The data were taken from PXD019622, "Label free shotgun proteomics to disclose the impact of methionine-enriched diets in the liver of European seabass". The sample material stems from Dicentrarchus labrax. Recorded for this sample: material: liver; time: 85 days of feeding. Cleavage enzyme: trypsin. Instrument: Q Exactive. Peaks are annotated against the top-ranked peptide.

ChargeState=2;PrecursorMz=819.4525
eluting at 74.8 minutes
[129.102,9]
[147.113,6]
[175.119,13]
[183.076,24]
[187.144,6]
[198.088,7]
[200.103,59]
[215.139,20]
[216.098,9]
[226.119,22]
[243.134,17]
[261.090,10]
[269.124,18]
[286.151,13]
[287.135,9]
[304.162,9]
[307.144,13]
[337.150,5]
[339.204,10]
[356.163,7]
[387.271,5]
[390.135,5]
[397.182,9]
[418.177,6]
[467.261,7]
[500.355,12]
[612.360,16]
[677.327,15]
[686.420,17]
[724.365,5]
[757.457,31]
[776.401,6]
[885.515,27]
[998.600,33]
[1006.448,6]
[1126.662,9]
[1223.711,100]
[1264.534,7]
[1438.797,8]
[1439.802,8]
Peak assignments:
* 175.119 = y1
* 183.076 = b2-NH3
* 198.088 = internal QS-H2O
* 200.103 = b2
* 216.098 = internal QS
* 226.119 = internal QP
* 269.124 = b3-H2O
* 287.135 = b3
* 339.204 = internal PQL
* 387.271 = y3
* 397.182 = b4-H2O
* 467.261 = internal QPQL
* 500.355 = y4
* 612.360 = y11^2
* 686.420 = y6
* 757.457 = y7
* 885.515 = y8
* 998.600 = y9
* 1126.662 = y10
* 1223.711 = y11
* 1438.797 = y13
* 1439.802 = y13 isotope
Plausible peptides:
#1 AQSQPQLQAGEILVR (confidence 99%)
Formula: C70H120N22O23 | Precursor mass error: +0.5 ppm | Cleavages seen: 11 of 14 | Measured neutral mass: 1636.890 Da | Order not shown by the fragments: A1-Q2, G10-E11, L13-V14
Looks chimeric with: ELMEEDDVLQEC(+57.02)K [z=2] - y1 147.113, b2 243.134, y2 307.144, y5 677.327, y6 776.401, y8 1006.448, y10 1264.534